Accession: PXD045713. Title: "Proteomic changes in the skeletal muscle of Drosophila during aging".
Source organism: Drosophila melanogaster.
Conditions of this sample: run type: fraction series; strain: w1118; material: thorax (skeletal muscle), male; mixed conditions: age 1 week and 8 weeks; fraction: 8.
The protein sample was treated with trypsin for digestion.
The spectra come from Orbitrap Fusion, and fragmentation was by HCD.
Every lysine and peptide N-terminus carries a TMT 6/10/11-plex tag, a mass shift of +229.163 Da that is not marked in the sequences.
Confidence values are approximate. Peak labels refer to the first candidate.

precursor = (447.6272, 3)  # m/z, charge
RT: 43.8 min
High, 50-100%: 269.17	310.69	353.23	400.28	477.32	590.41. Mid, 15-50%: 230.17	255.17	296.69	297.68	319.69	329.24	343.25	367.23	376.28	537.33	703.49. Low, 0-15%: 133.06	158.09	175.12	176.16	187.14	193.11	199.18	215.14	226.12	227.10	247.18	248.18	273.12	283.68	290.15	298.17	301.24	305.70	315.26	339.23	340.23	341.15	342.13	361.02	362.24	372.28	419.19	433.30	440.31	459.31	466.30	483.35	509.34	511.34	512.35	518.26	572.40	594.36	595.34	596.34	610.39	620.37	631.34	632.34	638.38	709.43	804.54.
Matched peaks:
  376.28 y1 +K
  477.32 y2 +T
  590.41 y3 +I
  703.49 y4 +L
  804.54 y5 +T
  329.24 b1 +V
  400.28 b2 +A
  537.33 b3 +H
  269.17 b3 2+
  638.38 b4 +T
  319.69 b4 2+
  459.31 y2-H2O
  572.40 y3-H2O
  620.37 b4-H2O
  310.69 b4-H2O 2+
  367.23 b5-H2O 2+
  301.24 a1
  372.28 a2
  509.34 a3
  610.39 a4
  187.14 int TL-CO
  215.14 int TL
  230.17 cleaved tag
Candidate peptides:
1) VAHTLITK, 0.99
Modifications: only the fixed ones; Elemental formula: C56[13C]8H111N13[15N]2O15; Error: +0.3 ppm; Intensity explained: 66%; Cleavages seen: 7 of 7; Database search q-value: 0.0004; Neutral mass: 1339.860 Da; Residues whose order the peaks leave open: none
Likely co-fragmented peptide: HVELIVEDR [z=3] - y1 175.12, y2 290.15, y3 419.19, b2 466.30, y4 518.26, b3 595.34, y5 631.34